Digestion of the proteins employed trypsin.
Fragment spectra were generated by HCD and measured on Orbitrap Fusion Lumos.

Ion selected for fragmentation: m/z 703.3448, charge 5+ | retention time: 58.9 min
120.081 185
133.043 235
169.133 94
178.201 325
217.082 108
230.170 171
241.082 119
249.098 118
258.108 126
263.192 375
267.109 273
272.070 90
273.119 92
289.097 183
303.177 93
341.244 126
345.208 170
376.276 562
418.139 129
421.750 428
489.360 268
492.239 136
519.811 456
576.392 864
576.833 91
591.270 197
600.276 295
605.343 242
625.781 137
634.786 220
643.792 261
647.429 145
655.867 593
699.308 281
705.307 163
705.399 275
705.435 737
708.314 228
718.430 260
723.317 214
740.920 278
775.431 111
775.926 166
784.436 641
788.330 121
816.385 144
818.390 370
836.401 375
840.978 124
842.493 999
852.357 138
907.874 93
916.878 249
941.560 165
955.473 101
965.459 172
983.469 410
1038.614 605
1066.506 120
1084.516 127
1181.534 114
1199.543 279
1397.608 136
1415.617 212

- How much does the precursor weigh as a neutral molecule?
  3511.688 Da, where the mass equals 5 times (m/z − 1.00728).

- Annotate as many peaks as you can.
  y1 376.276
y2 489.360
y3 576.392
y4 705.435
y5 842.493
y5++ 421.750
y6 941.560
y7 1038.614
y7++ 519.811
y8++ 576.833
y9++ 605.343
y10++ 655.867
y11++ 705.399
y12++ 740.920
y13++ 784.436
y14++ 840.978
b2 267.109
b6 723.317
b7 836.401
b8 983.469
b8++ 492.239
b9 1084.516
b10 1199.543
b10++ 600.276
b11++ 643.792
b12 1415.617
b12++ 708.314
b13++ 788.330
b14++ 852.357
b15++ 916.878
y13-H2O++ 775.431
y13-NH3++ 775.926
b2-H2O 249.098
b6-H2O 705.307
b7-H2O 818.390
b8-H2O 965.459
b9-H2O 1066.506
b10-H2O 1181.534
b10-H2O++ 591.270
b11-H2O++ 634.786
b12-H2O 1397.608
b12-H2O++ 699.308
b15-H2O++ 907.874
a8 955.473
internal-TD 217.082
internal-QE 258.108
internal-TGN 273.119
internal-C[+57.0215]Q 289.097
internal-EC[+57.0215]Q 418.139
immonium F 120.081
immonium C(cam) 133.043
intact tag 230.170

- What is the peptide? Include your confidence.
  EHGRNELFTDSEC[+57.0215]QEISAVTGNPVHESLK[+229.1629]
Certainty: 0.99

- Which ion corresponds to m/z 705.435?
  mz=705.435; ion=y4; description=the last 4 residues (ESLK), charge 1+

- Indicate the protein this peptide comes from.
  Malonyl-CoA decarboxylase, mitochondrial (Mlycd, Q99J39), residues 347 to 375.

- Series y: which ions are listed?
  y1, y2, y3, y4, y5, y6, y7, y8, y9, y10, y11, y12, y13 and y14.

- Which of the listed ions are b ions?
  b2, b6, b7, b8, b9, b10, b11, b12, b13, b14 and b15.